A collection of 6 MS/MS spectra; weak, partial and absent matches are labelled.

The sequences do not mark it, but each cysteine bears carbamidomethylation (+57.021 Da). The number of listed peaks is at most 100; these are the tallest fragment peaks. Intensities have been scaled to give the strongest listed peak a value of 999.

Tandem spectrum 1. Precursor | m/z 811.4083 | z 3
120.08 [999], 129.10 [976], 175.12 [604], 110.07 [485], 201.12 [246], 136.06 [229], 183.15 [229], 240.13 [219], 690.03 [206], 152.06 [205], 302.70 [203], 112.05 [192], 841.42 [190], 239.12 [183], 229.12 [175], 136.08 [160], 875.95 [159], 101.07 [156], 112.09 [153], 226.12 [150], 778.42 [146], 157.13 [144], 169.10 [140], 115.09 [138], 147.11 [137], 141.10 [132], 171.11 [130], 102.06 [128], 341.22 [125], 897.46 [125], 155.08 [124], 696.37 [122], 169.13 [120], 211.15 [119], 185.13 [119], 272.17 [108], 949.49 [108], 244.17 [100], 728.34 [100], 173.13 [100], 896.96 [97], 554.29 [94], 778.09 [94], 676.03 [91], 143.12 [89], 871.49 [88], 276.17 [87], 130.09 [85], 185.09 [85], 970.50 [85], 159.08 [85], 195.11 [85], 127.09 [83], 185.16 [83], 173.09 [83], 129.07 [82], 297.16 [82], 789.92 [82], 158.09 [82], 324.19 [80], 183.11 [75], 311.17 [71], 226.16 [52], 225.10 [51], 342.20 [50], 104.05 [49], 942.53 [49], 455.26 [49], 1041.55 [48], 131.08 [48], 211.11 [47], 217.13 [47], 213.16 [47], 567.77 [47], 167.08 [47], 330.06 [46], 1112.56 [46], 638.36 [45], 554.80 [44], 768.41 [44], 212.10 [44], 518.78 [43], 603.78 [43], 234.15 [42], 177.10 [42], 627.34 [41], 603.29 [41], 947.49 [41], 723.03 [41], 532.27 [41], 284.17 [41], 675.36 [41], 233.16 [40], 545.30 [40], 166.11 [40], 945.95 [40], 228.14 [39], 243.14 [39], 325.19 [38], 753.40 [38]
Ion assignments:
| m/z | ion |
|---|---|
| 147.11 | y1+ +K |
| 244.17 | y2+ +P |
| 341.22 | y3+ +P |
| 171.11 | y3++ |
| 455.26 | y5+ +GG |
| 228.14 | y5++ |
| 1112.56 | y11+ |
| 239.12 | b2+ +TH |
| 532.27 | b4+ +HR |
| 567.77 | b9++ |
| 129.10 | y1-H2O+ |
| 130.09 | y1-NH3+ |
| 226.16 | y2-H2O+ |
| 324.19 | y3-NH3+ |
| 518.78 | b9-H3PO4++ |
| 554.29 | b10-H3PO4++ |
| 101.07 | Q immonium |
| 102.06 | E immonium |
| 110.07 | H immonium |
| 112.09 | R-NH3 immonium |
ID: THHRPS(ph)LPQALASIQEEGGPPK isolated at M+2 - 65% / T(ph)HHRPSLPQALASIQEEGGPPK isolated at M+2 - 15%

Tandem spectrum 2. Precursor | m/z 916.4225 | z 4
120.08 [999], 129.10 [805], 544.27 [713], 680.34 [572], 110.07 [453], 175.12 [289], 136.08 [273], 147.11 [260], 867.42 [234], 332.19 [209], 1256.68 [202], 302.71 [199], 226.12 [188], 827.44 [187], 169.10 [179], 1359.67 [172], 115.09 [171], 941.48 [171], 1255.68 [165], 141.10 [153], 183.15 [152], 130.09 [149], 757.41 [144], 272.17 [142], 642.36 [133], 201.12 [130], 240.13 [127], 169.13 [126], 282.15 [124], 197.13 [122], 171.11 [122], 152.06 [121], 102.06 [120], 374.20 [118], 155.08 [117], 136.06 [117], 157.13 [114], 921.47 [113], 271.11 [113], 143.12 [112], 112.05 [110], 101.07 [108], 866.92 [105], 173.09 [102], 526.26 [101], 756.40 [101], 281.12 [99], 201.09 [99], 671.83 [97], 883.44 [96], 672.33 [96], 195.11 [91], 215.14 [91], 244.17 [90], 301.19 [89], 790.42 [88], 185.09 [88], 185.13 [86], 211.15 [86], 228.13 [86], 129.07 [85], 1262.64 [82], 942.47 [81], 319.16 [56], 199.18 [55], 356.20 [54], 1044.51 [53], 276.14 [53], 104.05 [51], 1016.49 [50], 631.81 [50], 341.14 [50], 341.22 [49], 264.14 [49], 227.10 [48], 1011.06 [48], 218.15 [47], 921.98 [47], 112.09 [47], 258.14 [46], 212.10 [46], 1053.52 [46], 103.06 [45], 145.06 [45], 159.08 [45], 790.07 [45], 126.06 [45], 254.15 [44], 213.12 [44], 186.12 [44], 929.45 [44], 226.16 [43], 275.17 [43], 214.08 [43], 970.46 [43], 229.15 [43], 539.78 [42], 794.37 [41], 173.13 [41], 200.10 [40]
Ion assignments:
| m/z | ion |
|---|---|
| 147.11 | y1+ +K |
| 218.15 | y2+ +A |
| 275.17 | y3+ +G |
| 332.19 | y4+ +G |
| 642.36 | y8+ |
| 756.40 | y9+ +N |
| 827.44 | y10+ +A |
| 941.48 | y11+ +N |
| 539.78 | y12++ +H |
| 1262.64 | y14+ +PS |
| 631.81 | y14++ |
| 1359.67 | y15+ +P |
| 680.34 | y15++ |
| 145.06 | b2+ +GS |
| 129.10 | y1-H2O+ |
| 130.09 | y1-NH3+ |
| 201.12 | y2-NH3+ |
| 258.14 | y3-NH3+ |
| 671.83 | y15-NH3++ |
| 942.47 | y21-H2O++ |
| 214.08 | b3-H3PO4+ |
| 271.11 | b4-H3PO4+ |
| 212.10 | internal GGP |
| 240.13 | internal AAP |
| 254.15 | internal GPV |
| 264.14 | internal PPS-H2O |
| 282.15 | internal PPS |
| 356.20 | internal LNGA |
| 110.07 | H immonium |
| 112.09 | R-NH3 immonium |
ID: GSS(ph)GLNGASADHSRKS(ph)SVTISAAPPSHNANGGPVGGAK isolated at M+2 - 5% / GSS(ph)GLNGAS(ph)ADHSRKSSVTISAAPPSHNANGGPVGGAK isolated at M+2 - 5% / GSS(ph)GLNGASADHSRKSS(ph)VTISAAPPSHNANGGPVGGAK isolated at M+2 - 5% / GSS(ph)GLNGASADHSRKSSVTIS(ph)AAPPSHNANGGPVGGAK isolated at M+2 - 5%

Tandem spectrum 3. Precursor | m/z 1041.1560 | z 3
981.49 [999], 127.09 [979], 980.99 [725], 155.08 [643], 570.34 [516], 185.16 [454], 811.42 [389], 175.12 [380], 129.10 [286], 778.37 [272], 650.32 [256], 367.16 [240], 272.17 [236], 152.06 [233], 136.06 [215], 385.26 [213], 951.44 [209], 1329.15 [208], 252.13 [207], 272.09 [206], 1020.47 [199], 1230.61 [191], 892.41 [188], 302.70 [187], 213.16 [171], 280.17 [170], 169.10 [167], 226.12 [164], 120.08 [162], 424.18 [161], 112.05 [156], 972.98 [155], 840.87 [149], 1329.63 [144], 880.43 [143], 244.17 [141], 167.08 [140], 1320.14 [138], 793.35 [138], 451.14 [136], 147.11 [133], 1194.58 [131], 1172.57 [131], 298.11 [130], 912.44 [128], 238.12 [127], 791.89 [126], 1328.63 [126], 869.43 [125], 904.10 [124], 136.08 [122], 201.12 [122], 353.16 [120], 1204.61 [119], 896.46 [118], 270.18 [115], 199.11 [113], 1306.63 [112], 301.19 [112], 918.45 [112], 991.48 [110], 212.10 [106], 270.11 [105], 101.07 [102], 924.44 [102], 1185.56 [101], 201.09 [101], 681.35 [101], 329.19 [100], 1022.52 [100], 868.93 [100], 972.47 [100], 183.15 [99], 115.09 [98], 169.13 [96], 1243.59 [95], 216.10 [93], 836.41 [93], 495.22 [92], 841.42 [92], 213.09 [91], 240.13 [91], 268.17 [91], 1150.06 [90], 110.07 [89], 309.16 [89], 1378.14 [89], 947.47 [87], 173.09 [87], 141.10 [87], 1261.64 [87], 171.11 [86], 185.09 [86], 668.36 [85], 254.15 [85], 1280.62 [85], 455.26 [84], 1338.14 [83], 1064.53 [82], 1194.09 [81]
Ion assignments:
| m/z | ion |
|---|---|
| 175.12 | y1+ +R |
| 272.17 | y2+ +P |
| 329.19 | y3+ +G |
| 570.34 | y5+ +QI |
| 896.46 | y8+ +PND |
| 1204.61 | y11+ +PPN |
| 1261.64 | y12+ +G |
| 811.42 | y15++ +GFR |
| 868.93 | y16++ +N(deam) |
| 981.49 | y18++ +PQ |
| 1243.59 | y23++ |
| 1378.14 | y26++ +PGD |
| 951.44 | y27+++ +P |
| 213.16 | b2+ +LV |
| 270.18 | b3+ +G |
| 924.44 | y17-NH3++ |
| 972.47 | y18-H2O++ |
| 972.98 | y18-NH3++ |
| 1194.58 | y23-H3PO4++ |
| 1280.62 | y25-H3PO4++ |
| 1329.15 | y26-H3PO4++ |
| 1064.53 | b22-H3PO4++ |
| 185.16 | a2+ |
| 252.13 | internal GPP |
| 254.15 | internal VGP |
| 268.17 | internal IGP |
| 270.11 | internal PGD |
| 309.16 | internal PPN |
| 367.16 | internal PPGD |
| 495.22 | internal PPGDAG |
| 101.07 | Q immonium |
| 120.08 | F immonium |
ID: LVGPPGDAGNT(ph)TPQN(deam)GFRGPPNPNDQIGPR - 50% / LVGPPGDAGNTT(ph)PQNGFRGPPNPNDQIGPR isolated at M+1 - 35%

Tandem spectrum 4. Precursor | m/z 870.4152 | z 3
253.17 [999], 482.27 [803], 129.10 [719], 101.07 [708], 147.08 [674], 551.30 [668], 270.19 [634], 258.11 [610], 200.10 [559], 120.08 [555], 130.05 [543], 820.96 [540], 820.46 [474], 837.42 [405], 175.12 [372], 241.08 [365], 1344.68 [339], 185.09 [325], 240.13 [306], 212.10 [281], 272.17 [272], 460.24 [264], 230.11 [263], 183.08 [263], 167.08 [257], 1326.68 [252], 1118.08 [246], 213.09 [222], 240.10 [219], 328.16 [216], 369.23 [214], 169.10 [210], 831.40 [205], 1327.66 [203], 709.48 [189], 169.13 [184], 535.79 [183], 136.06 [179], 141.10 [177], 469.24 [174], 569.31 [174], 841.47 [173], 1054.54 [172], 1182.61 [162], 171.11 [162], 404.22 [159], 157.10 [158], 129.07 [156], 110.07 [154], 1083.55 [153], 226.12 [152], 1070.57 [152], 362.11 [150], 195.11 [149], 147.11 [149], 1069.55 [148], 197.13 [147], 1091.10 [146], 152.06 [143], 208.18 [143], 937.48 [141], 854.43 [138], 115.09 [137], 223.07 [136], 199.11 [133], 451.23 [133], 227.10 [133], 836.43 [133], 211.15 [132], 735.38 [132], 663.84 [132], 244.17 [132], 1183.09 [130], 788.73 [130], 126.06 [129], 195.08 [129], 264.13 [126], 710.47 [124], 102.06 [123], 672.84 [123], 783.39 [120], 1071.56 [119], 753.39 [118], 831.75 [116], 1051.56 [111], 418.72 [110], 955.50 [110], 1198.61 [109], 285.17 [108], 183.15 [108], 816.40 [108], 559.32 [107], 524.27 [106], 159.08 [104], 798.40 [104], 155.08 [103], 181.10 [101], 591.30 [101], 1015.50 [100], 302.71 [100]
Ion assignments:
| m/z | ion |
|---|---|
| 147.08 | y1+ +Q |
| 404.22 | y3+ +KE |
| 816.40 | y7+ |
| 1344.68 | y12+ |
| 672.84 | y12++ |
| 270.19 | b2+ +IR |
| 482.27 | b4+ +PD |
| 569.31 | b5+ +S |
| 753.39 | b7+ +PS |
| 854.43 | b8+ +T |
| 955.50 | b9+ +T |
| 1083.55 | b10+ +Q |
| 129.07 | y1-H2O+ |
| 130.05 | y1-NH3+ |
| 258.11 | y2-H2O+ |
| 798.40 | y7-H2O+ |
| 1326.68 | y12-H2O+ |
| 1327.66 | y12-NH3+ |
| 663.84 | y12-H2O++ |
| 253.17 | b2-NH3+ |
| 175.12 | b3-H2O++ |
| 551.30 | b5-H2O+ |
| 735.38 | b7-H2O+ |
| 836.43 | b8-H2O+ |
| 418.72 | b8-H2O++ |
| 937.48 | b9-H2O+ |
| 469.24 | b9-H2O++ |
| 1118.08 | b21-H3PO4++ |
| 1182.61 | b22-H3PO4++ |
| 837.42 | prec-H3PO4+++ |
| 101.07 | Q immonium |
| 102.06 | E immonium |
ID: IRPDSPSTTQT(ph)PSSTRPVSEKEQ isolated at M+1 - 85% / IRPDSPSTT(ph)QTPSSTRPVSEKEQ isolated at M+1 - 5%
Formula: C104H175N32O44P | Order taken from the database: I1-R2, P3-D4, P6-S7, P12-R16, P17-E20, K21-E22

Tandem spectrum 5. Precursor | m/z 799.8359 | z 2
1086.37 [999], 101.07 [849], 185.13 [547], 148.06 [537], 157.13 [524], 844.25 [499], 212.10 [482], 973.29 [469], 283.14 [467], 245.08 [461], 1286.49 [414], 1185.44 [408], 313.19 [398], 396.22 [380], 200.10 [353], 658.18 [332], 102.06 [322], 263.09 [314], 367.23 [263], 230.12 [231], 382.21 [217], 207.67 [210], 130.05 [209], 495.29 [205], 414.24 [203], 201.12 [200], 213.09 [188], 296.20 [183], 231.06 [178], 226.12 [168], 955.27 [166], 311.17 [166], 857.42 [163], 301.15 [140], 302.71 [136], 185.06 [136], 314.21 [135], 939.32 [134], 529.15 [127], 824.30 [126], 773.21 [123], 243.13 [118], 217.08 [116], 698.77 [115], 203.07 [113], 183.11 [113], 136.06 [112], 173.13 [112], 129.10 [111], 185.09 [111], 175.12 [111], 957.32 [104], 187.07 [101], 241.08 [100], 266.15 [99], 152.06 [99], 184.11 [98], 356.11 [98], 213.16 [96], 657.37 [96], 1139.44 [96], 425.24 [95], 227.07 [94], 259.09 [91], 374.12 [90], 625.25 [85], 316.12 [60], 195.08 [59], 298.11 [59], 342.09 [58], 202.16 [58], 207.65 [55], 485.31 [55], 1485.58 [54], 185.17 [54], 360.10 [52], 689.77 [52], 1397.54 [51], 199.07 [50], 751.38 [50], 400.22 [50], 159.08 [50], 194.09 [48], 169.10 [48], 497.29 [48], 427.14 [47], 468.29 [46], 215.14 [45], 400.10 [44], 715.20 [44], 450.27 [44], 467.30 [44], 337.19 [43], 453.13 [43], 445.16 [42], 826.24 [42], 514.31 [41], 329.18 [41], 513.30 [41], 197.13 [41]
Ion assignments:
| m/z | ion |
|---|---|
| 148.06 | y1+ +E |
| 263.09 | y2+ +D |
| 400.10 | y3+ +D(na) |
| 529.15 | y4+ +E |
| 658.18 | y5+ +E |
| 773.21 | y6+ +D |
| 844.25 | y7+ +A |
| 973.29 | y8+ +E |
| 1086.37 | y9+ +I |
| 1185.44 | y10+ +V |
| 1286.49 | y11+ +T |
| 1485.58 | y13+ +AQ |
| 185.13 | b2+ +IA |
| 313.19 | b3+ +Q |
| 414.24 | b4+ +T |
| 513.30 | b5+ +V |
| 130.05 | y1-H2O+ |
| 245.08 | y2-H2O+ |
| 826.24 | y7-H2O+ |
| 955.27 | y8-H2O+ |
| 1397.54 | y12-NH3+ |
| 396.22 | b4-H2O+ |
| 495.29 | b5-H2O+ |
| 157.13 | a2+ |
| 159.08 | internal AD-CO |
| 173.13 | internal TV-CO |
| 183.11 | internal TV-H2O |
| 185.17 | internal VI-CO |
| 187.07 | internal AD |
| 200.10 | internal AQ |
| 201.12 | internal TV |
| 212.10 | internal QT-H2O |
| 213.16 | internal VI |
| 215.14 | internal IE-CO |
| 230.12 | internal QT |
| 241.08 | internal EE-H2O |
| 243.13 | internal IE |
| 259.09 | internal EE |
| 283.14 | internal AQT-H2O |
| 296.20 | internal TVI-H2O |
| 298.11 | internal EAD-H2O |
| 301.15 | internal AQT |
| 311.17 | internal QTV-H2O |
| 314.21 | internal TVI |
| 316.12 | internal EAD |
| 329.18 | internal QTV |
| 356.11 | internal DEE-H2O |
| 374.12 | internal DEE |
| 400.22 | internal AQTV |
| 445.16 | internal EADE |
| 101.07 | Q immonium |
| 102.06 | E immonium |
ID: IAQTVIEADEEDDE with a sodium ion in place of a proton (+21.982 Da) (unlocalised) - 90%

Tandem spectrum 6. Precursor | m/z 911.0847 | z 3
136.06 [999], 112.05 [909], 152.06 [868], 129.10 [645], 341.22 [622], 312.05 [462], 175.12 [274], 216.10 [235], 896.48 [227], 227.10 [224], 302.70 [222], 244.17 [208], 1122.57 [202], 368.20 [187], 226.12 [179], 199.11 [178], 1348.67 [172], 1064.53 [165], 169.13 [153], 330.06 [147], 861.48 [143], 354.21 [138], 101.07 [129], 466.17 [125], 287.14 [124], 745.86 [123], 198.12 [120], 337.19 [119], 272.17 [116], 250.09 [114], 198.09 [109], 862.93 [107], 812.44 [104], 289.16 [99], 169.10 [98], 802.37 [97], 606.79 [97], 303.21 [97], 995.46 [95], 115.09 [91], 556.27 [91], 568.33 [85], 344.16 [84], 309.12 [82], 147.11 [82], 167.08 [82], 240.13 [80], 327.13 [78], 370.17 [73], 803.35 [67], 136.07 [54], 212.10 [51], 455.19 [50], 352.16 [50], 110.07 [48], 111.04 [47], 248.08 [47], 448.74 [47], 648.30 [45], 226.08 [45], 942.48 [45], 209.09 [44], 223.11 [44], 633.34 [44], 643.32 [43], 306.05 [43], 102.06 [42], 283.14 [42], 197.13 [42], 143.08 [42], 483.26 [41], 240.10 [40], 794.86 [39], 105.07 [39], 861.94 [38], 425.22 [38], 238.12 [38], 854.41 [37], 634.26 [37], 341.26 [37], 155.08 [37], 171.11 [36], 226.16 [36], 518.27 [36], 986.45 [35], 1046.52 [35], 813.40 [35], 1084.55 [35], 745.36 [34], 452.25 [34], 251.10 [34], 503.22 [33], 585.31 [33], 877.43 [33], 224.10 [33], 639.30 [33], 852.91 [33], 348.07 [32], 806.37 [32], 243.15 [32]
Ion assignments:
| m/z | ion |
|---|---|
| 147.11 | y1+ +K |
| 244.17 | y2+ +P |
| 341.22 | y3+ +P |
| 171.11 | y3++ |
| 896.48 | y8+ |
| 448.74 | y8++ |
| 1122.57 | y10+ +PE |
| 1348.67 | y12+ +PE |
| 129.10 | y1-H2O+ |
| 226.16 | y2-H2O+ |
| 452.25 | y4-H2O+ |
| 942.48 | y17-H2O++ |
| 198.12 | b2-H3PO4+ |
| 143.08 | b3-H3PO4++ |
| 466.17 | b4-H3PO4+ |
| 634.26 | b6-H3PO4+ |
| 101.07 | Q immonium |
| 102.06 | E immonium |
ID: KS(ph)ST(ph)PAPAPQKEPEPEPTVEEPPK isolated at M+1 - 35% / KSS(ph)T(ph)PAPAPQKEPEPEPTVEEPPK isolated at M+1 - 25% / KS(ph)S(ph)TPAPAPQKEPEPEPTVEEPPK isolated at M+1 - 15%

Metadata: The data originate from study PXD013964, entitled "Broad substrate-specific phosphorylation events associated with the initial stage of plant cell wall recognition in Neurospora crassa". Sample source (organism): Neurospora crassa. The proteins were cleaved with trypsin. Instrument: Q Exactive.